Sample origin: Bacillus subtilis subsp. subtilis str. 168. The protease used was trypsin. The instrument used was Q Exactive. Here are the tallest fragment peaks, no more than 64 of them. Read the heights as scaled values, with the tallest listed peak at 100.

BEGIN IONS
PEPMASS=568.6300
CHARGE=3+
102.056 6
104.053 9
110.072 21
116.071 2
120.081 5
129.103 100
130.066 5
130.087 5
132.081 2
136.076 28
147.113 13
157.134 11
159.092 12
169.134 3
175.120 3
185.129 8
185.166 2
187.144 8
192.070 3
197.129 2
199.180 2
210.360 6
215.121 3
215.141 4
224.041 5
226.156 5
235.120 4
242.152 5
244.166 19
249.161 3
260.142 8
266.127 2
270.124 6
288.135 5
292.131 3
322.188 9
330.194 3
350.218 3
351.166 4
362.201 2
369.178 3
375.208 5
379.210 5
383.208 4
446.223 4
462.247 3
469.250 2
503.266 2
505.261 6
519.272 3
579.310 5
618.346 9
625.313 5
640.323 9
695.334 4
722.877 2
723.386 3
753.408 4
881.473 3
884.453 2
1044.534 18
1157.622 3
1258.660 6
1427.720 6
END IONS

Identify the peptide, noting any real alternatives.
MKWTIYQLHQMPK
Assignment confidence: 99%

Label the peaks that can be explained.
104.053 is M immonium; 110.072 is H immonium; 129.103 is y1-H2O; 130.087 is y1-NH3; 136.076 is Y immonium; 147.113 is y1; 159.092 is W immonium; 226.156 is y2-H2O; 244.166 is y2; 260.142 is b2; 375.208 is y3; 379.210 is int QLH; 446.223 is b3; 503.266 is y4; 579.310 is y9++; 640.323 is y5; 722.877 is y11++; 753.408 is y6; 881.473 is y7; 1044.534 is y8; 1157.622 is y9; 1258.660 is y10; 1427.720 is y11-NH3